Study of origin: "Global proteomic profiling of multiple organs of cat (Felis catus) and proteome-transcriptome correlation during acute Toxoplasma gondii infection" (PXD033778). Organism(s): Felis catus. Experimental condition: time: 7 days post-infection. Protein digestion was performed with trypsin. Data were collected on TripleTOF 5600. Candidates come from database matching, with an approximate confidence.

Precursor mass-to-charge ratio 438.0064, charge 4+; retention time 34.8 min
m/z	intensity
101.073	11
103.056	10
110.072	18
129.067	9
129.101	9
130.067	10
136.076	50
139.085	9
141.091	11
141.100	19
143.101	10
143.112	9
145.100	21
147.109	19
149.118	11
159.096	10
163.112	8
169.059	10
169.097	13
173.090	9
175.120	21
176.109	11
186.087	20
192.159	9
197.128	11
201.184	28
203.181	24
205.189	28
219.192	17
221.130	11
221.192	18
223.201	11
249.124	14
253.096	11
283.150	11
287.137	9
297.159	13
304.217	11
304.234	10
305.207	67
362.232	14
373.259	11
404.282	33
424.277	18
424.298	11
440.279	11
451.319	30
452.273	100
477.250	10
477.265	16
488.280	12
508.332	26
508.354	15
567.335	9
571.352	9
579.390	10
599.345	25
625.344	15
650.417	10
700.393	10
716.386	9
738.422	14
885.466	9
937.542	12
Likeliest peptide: (itraq8)-FFTGQITAAGK(itraq8)
Confidence: near certain
Modifications: an iTRAQ 8-plex tag on the N-terminus and an iTRAQ 8-plex tag on K11; Chemical formula: C67[13C]14H129N19[15N]2O21; Mass error: -6.7 ppm; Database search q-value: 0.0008; Protein: proton-translocating NAD(P)(+) transhydrogenase (NNT, A0ABI7ZK95); Residues: 216-226; Precursor neutral mass: 1747.996 Da
Fragment matches: 451.32 (y1) | 508.33 (y2) | 650.42 (y4) | 452.27 (b1) | 599.35 (b2) | 700.39 (b3) | 885.47 (b5) | 488.28 (y7-17^2+) | 567.34 (y9-17^2+) | 424.28 (a1) | 571.35 (a2)